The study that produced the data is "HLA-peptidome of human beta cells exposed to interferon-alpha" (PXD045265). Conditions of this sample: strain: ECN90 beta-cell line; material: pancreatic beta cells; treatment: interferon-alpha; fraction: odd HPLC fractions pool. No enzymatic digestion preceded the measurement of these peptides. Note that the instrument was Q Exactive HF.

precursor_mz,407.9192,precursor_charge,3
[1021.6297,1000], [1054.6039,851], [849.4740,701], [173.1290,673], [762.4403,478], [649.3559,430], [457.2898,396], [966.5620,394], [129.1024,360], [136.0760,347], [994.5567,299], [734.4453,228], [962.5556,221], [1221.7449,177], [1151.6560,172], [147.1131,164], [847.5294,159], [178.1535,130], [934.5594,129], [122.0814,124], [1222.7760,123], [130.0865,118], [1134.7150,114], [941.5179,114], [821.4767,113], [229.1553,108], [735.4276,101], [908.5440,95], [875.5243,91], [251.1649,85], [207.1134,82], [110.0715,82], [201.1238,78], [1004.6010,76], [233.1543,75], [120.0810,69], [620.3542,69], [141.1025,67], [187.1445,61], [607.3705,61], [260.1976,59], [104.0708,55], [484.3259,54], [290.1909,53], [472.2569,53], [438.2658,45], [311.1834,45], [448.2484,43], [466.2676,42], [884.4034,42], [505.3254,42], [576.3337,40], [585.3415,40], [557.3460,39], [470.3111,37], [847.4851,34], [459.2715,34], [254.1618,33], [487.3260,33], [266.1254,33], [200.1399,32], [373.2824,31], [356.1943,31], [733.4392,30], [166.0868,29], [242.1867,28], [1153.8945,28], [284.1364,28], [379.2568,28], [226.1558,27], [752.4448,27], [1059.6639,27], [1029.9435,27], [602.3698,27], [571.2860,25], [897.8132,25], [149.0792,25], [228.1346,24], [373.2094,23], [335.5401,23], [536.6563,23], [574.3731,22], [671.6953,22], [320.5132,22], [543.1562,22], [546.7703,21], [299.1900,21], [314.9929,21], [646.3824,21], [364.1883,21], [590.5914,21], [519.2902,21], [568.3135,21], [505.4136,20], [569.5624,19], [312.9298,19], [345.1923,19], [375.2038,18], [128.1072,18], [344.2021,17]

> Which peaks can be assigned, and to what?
{"immonium H": 110.0715, "y1-18": 129.1024, "y1-17": 130.0865, "y1": 147.1131, "a2": 173.1290, "y3^2": 187.1445, "b2": 201.1238, "y2-18": 242.1867, "y2": 260.1976, "int(QNL)": 356.1943, "y3": 373.2824, "b4": 470.3111, "y4": 487.3260, "b5": 607.3705, "b6": 735.4276, "y6": 752.4448, "a7": 821.4767, "b7": 849.4740, "y7": 908.5440, "a8": 934.5594, "b8": 962.5556, "y8-17": 1004.6010, "y8": 1021.6297, "y9": 1134.7150, "parent": 1221.7449}

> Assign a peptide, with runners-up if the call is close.
SILRHQNLLK (prob. 99%)

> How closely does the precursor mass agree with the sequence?
The error is +0.4 ppm relative to the theoretical m/z of 407.9191.

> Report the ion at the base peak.
Assignment for m/z 1021.6297: y8, i.e. the last 8 residues (LRHQNLLK), charge 1+.

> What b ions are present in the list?
b2, b4, b5, b6, b7 and b8.

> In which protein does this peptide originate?
Chromogranin-A (CHGA, P10645), residues 68 to 77.